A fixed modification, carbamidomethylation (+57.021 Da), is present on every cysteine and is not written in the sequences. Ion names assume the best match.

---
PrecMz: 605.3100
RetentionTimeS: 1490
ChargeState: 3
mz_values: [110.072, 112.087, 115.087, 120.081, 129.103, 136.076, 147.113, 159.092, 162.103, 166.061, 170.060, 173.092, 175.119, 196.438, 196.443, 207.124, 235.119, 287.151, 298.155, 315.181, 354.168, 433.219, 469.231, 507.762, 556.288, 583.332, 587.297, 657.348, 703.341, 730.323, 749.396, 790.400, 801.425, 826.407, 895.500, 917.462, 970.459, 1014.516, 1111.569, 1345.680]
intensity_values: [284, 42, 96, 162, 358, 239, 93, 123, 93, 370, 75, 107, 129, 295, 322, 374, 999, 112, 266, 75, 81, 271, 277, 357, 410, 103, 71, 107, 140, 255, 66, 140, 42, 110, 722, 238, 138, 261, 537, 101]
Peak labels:
175.119 y1 +R
657.348 y5
917.462 y7 +PY
1014.516 y8 +P
507.762 y8²⁺
1111.569 y9 +P
556.288 y9²⁺
1345.680 y11 +PH
790.400 y13²⁺ +PH
235.119 b2 +PH
469.231 b4 +PH
703.341 b6 +PH
207.124 a2
110.072 imm H
112.087 imm R-NH3
120.081 imm F
136.076 imm Y
Candidates, best first:
#1 PHPHPHPPPYPHFTR, very strong
Mods: none | Chemical formula: C87H116N26O18 | Calculated mass: 1812.8961 Da | Mass error: +6.7 ppm | Backbone bonds with an ion: 7 of 14 | Protein: Scaffold attachment factor B2 (SAFB2, Q14151) | Location: 937-951 | Order not fixed by the main ion series: P1-H2, P3-H4, P5-H6, P9-Y10, P11-T14

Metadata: The sample analysed here came from Homo sapiens. Recorded for this sample: strain: HEK293; material: cells; fraction: 06. Peptides were fragmented with HCD.